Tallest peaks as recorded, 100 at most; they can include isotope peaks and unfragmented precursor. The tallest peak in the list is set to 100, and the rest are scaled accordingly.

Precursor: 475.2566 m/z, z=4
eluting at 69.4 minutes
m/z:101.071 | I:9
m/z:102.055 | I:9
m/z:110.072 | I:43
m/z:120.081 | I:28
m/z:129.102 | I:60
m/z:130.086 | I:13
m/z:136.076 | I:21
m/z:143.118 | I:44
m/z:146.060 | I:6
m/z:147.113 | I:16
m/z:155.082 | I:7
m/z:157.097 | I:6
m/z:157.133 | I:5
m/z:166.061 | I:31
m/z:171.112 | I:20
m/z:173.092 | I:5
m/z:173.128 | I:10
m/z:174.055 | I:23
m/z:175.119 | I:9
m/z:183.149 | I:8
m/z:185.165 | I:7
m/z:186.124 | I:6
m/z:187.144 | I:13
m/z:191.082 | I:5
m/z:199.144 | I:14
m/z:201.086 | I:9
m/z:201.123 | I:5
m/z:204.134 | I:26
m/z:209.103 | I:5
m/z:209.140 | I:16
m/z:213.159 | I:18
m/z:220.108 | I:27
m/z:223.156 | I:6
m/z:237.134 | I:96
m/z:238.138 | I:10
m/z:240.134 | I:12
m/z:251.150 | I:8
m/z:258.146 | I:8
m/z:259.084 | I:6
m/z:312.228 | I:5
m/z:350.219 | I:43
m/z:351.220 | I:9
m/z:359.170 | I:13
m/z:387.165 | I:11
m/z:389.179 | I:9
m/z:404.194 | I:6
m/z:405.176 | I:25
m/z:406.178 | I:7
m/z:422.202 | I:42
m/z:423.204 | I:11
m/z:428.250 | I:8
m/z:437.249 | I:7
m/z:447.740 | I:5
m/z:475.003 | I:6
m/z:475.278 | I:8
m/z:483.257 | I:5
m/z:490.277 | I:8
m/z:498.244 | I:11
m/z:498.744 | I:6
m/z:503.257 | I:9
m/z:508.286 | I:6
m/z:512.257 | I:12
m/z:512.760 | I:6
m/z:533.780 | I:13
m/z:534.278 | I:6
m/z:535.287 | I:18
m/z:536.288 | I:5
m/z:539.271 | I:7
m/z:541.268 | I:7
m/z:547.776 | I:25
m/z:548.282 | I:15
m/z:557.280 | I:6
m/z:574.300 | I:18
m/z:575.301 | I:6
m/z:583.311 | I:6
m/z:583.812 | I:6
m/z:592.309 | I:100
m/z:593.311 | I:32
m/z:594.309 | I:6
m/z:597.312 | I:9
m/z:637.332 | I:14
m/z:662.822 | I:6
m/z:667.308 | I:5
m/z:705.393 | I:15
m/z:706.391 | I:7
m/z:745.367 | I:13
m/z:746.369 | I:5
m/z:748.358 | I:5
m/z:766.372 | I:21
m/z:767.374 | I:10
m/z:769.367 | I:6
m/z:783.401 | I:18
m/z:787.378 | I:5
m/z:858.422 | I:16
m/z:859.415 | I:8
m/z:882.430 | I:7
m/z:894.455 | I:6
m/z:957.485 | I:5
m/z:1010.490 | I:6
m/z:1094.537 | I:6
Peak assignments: 147.11 (y1 +K); 204.13 (y2 +G); 422.20 (y3 +W[+31.9898]); 535.29 (y4 +L); 592.31 (y5 +G); 705.39 (y6 +L); 237.13 (b2 +VH); 350.22 (b3 +L); 437.25 (b4 +S); 508.29 (b5 +A); 637.33 (b6 +E); 766.37 (b7 +E); 447.74 (b8^2 +K); 512.26 (b9^2 +E); 1094.54 (b10 +A); 547.78 (b10^2); 597.31 (b11^2 +V); 129.10 (y1-H2O); 130.09 (y1-NH3); 186.12 (y2-H2O); 404.19 (y3-H2O); 405.18 (y3-NH3); 490.28 (b5-H2O); 748.36 (b7-H2O); 503.26 (b9-H2O^2); 209.14 (a2); 143.12 (int(AV-CO)); 171.11 (int(AV)); 173.09 (int(AE-CO)); 173.13 (int(LS-CO)); 185.17 (int(VL-CO)); 201.09 (int(AE)); 201.12 (int(LS)); 213.16 (int(VL)); 223.16 (int(HL-CO)); 240.13 (int(EK-H2O)); 251.15 (int(HL)); 258.15 (int(EK)); 389.18 (int(GLW[+31.9898])); 428.25 (int(KEAV)); 102.06 (immonium E); 110.07 (immonium H); 238.14 (b2+i); 351.22 (b3+i); 406.18 (y3-NH3+i); 423.20 (y3+i); 512.76 (b9^2+i); 536.29 (y4+i); 548.28 (b10^2+i); 593.31 (y5+i); 594.31 (y5+2i); 706.39 (y6+i); 767.37 (b7+i)
First choice: VHLSAEEKEAVLGLW[+31.9898]GK
Probability correct: 90%
Formula: C85H136N22O27; Calculated monoisotopic mass: 1896.9945 Da; Error: +1.5 ppm; Cleavages seen: 15 of 16; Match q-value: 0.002; Measured neutral mass: 1896.997 Da; Order taken from the database: V1-H2

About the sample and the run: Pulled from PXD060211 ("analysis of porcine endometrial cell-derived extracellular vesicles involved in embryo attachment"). The biological source of the sample is Sus scrofa domesticus. Enzyme used for proteolysis: trypsin. Data acquired on Q Exactive.